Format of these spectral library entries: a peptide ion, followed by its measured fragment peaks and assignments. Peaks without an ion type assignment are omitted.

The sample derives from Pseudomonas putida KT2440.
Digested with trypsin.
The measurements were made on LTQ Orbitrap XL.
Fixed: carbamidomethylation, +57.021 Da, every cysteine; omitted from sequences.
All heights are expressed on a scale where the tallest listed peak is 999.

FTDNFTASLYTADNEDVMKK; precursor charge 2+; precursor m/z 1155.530
406.248 108 y3
478.190 214 b4
505.317 129 y4
625.261 230 b5
863.421 250 y7
978.470 53 y8
1049.484 303 y9
1147.025 64 parent-NH3^2+
1150.534 653 y10
1313.604 999 y11
1426.671 414 y12
1513.718 995 y13
1584.760 634 y14
1685.802 741 y15
Probability: 99%